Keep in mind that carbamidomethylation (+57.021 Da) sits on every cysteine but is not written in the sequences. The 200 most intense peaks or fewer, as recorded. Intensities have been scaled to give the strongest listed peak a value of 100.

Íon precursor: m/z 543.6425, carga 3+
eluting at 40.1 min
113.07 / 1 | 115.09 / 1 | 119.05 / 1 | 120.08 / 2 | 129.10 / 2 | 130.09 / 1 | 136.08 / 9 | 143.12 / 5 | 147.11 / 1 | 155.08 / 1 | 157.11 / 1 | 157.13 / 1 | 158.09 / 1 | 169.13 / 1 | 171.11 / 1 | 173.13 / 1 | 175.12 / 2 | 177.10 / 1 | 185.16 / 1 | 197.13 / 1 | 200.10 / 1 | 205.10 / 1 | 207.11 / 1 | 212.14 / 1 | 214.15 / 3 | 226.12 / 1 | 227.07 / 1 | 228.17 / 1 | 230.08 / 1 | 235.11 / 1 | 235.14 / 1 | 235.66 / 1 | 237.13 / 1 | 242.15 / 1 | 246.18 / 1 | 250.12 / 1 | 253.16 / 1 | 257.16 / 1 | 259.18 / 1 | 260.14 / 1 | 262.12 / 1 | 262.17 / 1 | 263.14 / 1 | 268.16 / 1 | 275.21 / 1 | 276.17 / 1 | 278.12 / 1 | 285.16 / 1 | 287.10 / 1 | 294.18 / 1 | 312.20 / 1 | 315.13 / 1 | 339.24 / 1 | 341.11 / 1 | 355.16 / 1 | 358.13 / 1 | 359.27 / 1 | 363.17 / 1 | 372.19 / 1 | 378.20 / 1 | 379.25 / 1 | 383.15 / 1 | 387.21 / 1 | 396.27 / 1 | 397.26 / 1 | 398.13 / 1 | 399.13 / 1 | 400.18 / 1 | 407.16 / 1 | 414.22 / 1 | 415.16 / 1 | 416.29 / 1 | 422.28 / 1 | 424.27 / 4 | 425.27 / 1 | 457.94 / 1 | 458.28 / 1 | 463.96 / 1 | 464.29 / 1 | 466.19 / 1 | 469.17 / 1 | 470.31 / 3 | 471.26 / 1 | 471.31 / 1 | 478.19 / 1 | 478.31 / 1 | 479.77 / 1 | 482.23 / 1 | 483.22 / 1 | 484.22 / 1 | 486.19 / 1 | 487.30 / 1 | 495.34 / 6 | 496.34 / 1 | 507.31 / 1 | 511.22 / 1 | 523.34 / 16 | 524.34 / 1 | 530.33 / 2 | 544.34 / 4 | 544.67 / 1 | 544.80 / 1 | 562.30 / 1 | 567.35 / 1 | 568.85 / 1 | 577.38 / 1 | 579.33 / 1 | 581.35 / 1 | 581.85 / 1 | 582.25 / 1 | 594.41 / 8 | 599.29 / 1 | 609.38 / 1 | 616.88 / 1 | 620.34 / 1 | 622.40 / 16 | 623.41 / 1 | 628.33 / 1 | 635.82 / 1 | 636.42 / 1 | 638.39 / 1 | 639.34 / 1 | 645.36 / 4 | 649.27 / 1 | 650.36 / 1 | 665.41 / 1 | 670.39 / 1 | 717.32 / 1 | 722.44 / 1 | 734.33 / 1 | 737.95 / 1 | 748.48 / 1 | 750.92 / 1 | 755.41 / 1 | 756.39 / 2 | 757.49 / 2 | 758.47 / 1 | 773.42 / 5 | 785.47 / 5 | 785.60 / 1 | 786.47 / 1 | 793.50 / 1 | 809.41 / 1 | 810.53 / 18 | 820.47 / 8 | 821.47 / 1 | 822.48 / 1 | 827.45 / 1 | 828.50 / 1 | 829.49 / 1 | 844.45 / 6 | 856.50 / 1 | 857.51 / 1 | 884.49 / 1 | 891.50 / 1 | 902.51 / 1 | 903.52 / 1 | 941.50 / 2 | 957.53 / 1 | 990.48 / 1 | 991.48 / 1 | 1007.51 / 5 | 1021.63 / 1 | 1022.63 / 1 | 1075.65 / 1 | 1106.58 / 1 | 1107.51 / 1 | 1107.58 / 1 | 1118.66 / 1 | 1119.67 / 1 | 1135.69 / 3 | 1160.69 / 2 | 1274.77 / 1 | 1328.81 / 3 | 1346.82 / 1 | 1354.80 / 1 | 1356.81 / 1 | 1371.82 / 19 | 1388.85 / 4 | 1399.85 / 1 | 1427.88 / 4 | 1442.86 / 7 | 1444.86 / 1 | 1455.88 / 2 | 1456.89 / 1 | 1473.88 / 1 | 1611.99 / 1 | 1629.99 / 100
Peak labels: 622.40 (b6); 523.34 (b5); 136.08 (Y immonium); 594.41 (a6); 844.45 (y8); 495.34 (a5); 785.47 (b7); 773.42 (y7); 1007.51 (y9); 424.27 (b4); 645.36 (y6); 530.33 (y5); 756.39 (y7-NH3); 129.10 (y1-H2O); 246.18 (y2); 147.11 (y1); 856.50 (b8); 396.27 (a4); 755.41 (y7-H2O); 130.09 (y1-NH3); 287.10 (int. DNG); 828.50 (a8); 623.41 (b6 M+1); 416.29 (y4); 400.18 (int. DNGI); 524.34 (b5 M+1); 786.47 (b7 M+1); 1106.58 (y10); 415.16 (int. QDNG); 285.16 (int. NGI); 496.34 (a5 M+1); 425.27 (b4 M+1); 628.33 (y6-NH3); 990.48 (y9-NH3); 228.17 (y2-H2O); 359.27 (y3); 1107.58 (y10 M+1); 315.13 (int. AQD); 478.19 (int. YAQD); 363.17 (int. YAQ); 378.20 (y7-H2O²⁺); 253.16 (b5-H2O²⁺); 358.13 (int. QDN); 414.22 (y8-NH3²⁺); 268.16 (int. GPL); 262.17 (b5²⁺); 857.51 (b8 M+1)
Sequence: RGPLVVYAQDNGIVK
P(correct): 0.99
Mods: none
Chemical formula: C73H121N21O21
Monoisotopic mass: 1627.9046 Da
Precursor error: +0.7 ppm
Bond coverage: 11 of 14
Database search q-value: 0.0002
Protein match: Large ribosomal subunit protein uL4 (RPL4B, A0A1D8PFV1)
Protein positions: 204-218
Neutral mass: 1627.906 Da
Order taken from the database: R1-L4

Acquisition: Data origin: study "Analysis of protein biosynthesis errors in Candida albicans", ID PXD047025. Sample origin: Candida albicans. Recorded for this sample: strain: T0; genotype: wild type; material: cells; medium: YPD; time: exponential phase (OD 1.0-1.5). The digestion used trypsin. Tandem mass spectra were obtained on Q Exactive.